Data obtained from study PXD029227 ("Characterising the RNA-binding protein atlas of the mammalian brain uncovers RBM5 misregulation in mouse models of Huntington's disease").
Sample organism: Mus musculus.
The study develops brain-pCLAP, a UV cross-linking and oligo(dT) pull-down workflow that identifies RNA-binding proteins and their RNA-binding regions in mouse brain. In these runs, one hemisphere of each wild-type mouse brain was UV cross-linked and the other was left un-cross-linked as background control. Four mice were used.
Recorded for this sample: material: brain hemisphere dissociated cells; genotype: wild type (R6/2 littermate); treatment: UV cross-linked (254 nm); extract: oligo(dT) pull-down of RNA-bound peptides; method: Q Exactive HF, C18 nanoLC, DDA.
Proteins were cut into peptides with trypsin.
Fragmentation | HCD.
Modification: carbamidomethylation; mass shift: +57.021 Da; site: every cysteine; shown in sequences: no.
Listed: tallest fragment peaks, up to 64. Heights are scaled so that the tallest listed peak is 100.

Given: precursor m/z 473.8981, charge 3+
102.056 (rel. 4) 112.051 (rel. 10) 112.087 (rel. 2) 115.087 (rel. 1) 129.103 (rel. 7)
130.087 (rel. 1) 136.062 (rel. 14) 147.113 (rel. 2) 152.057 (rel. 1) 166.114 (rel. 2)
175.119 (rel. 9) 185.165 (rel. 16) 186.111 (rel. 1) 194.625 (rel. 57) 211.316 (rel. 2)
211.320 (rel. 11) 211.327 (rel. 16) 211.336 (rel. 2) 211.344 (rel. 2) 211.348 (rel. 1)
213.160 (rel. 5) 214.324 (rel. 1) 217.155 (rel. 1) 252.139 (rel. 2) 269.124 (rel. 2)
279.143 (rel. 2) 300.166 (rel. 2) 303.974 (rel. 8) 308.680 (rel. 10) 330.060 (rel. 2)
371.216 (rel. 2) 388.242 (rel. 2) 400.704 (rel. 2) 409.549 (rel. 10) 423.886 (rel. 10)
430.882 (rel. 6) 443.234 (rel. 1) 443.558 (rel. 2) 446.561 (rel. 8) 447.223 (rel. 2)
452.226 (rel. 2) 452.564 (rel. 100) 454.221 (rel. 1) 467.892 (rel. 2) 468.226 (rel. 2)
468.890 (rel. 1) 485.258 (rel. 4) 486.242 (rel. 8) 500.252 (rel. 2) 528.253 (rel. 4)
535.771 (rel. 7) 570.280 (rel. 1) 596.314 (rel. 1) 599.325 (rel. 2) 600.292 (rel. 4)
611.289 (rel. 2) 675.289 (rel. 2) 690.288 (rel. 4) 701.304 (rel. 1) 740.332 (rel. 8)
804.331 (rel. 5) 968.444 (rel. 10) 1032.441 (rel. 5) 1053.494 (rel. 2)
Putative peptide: ERANGM[Oxidation]ELDGRR
How sure: confident
Other possibilities: nothing close
PTMs: oxidation on M6; Formula: C54H94N22O21S; Bonds covered: 8 of 11; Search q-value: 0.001; Stretches of unproven order: R2-G5
Labelled peaks:
* 102.06 = a1+
* 112.09 = imm R-NH3
* 166.11 = y2++
* 175.12 = y1+
* 186.11 = y3-NH3++
* 194.63 = y3++
* 252.14 = y4++
* 269.12 = b2-NH3+
* 300.17 = y5-NH3++
* 308.68 = y5++
* 371.22 = y3-NH3+
* 388.24 = y3+
* 430.88 = y11+++
* 452.56 = precursor-CH4SO+++
* 467.89 = precursor-H2O+++
* 468.23 = precursor-NH3+++
* 485.26 = y4-H2O+
* 486.24 = y4-NH3+
* 528.25 = b5+
* 599.33 = y5-NH3+
* 611.29 = b6-CH4SO+
* 675.29 = b6+
* 740.33 = b7-CH4SO+
* 804.33 = b7+
* 968.44 = b9-CH4SO+
* 1032.44 = b9+